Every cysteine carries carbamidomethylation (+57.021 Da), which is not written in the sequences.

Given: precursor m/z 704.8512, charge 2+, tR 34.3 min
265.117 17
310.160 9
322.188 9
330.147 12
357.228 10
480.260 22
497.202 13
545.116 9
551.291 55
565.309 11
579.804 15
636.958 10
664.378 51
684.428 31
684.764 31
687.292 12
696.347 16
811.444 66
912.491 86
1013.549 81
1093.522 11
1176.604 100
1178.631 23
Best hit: TMYTTFLASAFR
Probability correct: 99%
Modifications: none | Error: +1.5 ppm | Cleavages seen: 8 of 11 | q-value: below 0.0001 | Measured neutral mass: 1407.688 Da
Labelled peaks:
1176.604: y10
912.491: y8
1013.549: y9
811.444: y7
551.291: y5
664.378: y6
480.260: y4
265.117: int YT
696.347: precursor-NH3(2+)
579.804: y10-H2O(2+)
497.202: b4
322.188: y2

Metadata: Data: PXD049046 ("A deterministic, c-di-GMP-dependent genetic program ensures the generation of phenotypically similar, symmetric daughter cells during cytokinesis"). Sample species: Myxococcus xanthus. Experimental condition: material: cells; treatment: biotin 100 µM and cephalexin 35 µg/ml; time: 4 h; medium: 1% CTT liquid medium; extract: streptavidin enrichment of biotinylated proteins, on-bead tryptic digest. Proteins were digested with trypsin. For these measurements the instrument was Orbitrap Exploris 480 and fragmentation was done by HCD.